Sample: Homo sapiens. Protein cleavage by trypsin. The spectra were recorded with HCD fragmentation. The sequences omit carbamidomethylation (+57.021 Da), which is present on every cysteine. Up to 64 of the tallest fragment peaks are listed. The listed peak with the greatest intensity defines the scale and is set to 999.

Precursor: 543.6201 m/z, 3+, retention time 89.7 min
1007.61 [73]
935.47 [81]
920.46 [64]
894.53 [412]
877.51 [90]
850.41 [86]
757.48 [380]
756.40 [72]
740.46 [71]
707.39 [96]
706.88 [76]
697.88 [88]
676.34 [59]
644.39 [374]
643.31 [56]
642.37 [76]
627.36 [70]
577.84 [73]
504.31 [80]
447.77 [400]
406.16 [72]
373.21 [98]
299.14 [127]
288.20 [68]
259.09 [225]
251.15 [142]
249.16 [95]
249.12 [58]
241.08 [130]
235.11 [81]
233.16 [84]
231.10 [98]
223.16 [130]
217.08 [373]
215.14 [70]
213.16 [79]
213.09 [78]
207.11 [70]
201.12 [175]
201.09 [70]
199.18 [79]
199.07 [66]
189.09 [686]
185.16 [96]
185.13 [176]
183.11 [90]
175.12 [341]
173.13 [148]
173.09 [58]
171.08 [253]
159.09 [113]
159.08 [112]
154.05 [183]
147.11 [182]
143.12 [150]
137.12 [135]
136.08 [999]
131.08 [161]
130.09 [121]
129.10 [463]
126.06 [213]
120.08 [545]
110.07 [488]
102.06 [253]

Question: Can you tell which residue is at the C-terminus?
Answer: Arginine, R.

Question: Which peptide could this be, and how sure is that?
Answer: SEEEFIHINNKLR - very high

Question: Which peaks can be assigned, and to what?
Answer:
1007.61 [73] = y8
935.47 [81] = ?
920.46 [64] = ?
894.53 [412] = y7
877.51 [90] = y7-NH3
850.41 [86] = ?
757.48 [380] = ?
756.40 [72] = ?
740.46 [71] = ?
707.39 [96] = y11 2+ isotope
706.88 [76] = y11 2+
697.88 [88] = y11-H2O 2+
676.34 [59] = ?
644.39 [374] = y5
643.31 [56] = ?
642.37 [76] = ?
627.36 [70] = y5-NH3
577.84 [73] = y9 2+
504.31 [80] = y8 2+
447.77 [400] = y7 2+
406.16 [72] = internal EEF
373.21 [98] = ?
299.14 [127] = ?
288.20 [68] = y2
259.09 [225] = internal EE
251.15 [142] = internal IH
249.16 [95] = ?
249.12 [58] = ?
241.08 [130] = internal EE-H2O
235.11 [81] = ?
233.16 [84] = ?
231.10 [98] = internal EE-CO
223.16 [130] = internal IH-CO
217.08 [373] = b2
215.14 [70] = ?
213.16 [79] = ?
213.09 [78] = ?
207.11 [70] = ?
201.12 [175] = ?
201.09 [70] = ?
199.18 [79] = ?
199.07 [66] = b2-H2O
189.09 [686] = a2
185.16 [96] = ?
185.13 [176] = ?
183.11 [90] = ?
175.12 [341] = y1
173.13 [148] = ?
173.09 [58] = ?
171.08 [253] = ?
159.09 [113] = ?
159.08 [112] = ?
154.05 [183] = ?
147.11 [182] = ?
143.12 [150] = ?
137.12 [135] = ?
136.08 [999] = ?
131.08 [161] = ?
130.09 [121] = ?
129.10 [463] = ?
126.06 [213] = ?
120.08 [545] = imm. F
110.07 [488] = imm. H
102.06 [253] = imm. E

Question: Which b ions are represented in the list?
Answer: b2.

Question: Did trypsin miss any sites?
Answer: 1, namely after K11.

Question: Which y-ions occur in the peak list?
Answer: y1, y2, y5, y7, y8, y9 and y11.